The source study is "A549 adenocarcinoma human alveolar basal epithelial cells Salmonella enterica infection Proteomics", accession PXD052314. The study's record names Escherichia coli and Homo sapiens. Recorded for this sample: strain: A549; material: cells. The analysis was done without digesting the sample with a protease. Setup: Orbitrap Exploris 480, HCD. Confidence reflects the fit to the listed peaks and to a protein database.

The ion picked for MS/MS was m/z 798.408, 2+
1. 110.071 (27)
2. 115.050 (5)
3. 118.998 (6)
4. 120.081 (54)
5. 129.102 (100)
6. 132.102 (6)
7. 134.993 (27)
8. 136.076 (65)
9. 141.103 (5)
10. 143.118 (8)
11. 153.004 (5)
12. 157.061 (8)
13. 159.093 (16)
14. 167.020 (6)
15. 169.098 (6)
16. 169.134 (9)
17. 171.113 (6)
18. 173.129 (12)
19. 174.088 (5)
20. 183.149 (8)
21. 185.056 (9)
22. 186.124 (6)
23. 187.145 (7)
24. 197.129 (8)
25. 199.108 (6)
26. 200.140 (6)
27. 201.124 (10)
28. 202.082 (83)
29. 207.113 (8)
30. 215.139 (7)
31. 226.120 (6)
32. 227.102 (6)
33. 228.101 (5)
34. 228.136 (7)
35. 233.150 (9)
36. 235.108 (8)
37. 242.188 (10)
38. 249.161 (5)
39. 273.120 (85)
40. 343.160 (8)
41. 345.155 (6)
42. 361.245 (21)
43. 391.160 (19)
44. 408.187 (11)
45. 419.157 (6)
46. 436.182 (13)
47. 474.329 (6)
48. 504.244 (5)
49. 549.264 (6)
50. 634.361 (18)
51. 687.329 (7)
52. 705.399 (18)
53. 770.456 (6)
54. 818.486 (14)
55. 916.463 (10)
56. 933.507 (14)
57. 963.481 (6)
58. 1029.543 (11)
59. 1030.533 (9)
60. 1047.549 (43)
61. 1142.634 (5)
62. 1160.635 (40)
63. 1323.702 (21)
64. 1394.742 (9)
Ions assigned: 132.10 y(1) | 136.08 imm(Y) | 174.09 a(2) | 185.06 b(2)-NH3 | 200.14 int LN-CO | 202.08 b(2) | 207.11 int AY-CO | 215.14 y(2)-H2O | 228.14 int LN | 233.15 y(2) | 235.11 int AY | 242.19 int IK | 273.12 b(3) | 343.16 int LND | 361.25 y(3) | 408.19 a(4) | 419.16 b(4)-NH3 | 436.18 b(4) | 474.33 y(4) | 549.26 b(5) | 634.36 y(6) | 705.40 y(7) | 818.49 y(8) | 933.51 y(9) | 1029.54 y(10)-H2O | 1030.53 y(10)-NH3 | 1047.55 y(10) | 1142.63 y(11)-H2O | 1160.64 y(11) | 1323.70 y(12) | 1394.74 y(13)
Suggested sequence: SNAYLNDLAGCIKTL (0.99)
Modifications: none; Monoisotopic mass: 1594.8025 Da; Explained intensity: 58%; Bonds covered: 12 of 14; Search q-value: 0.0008; From protein: Aldehyde dehydrogenase 1A1 (ALDH1A1, P00352); Residues: 116-130; Protein's organism: Homo sapiens; Precursor neutral mass: 1594.801 Da; Residues whose order the peaks leave open: S1-N2, G10-C11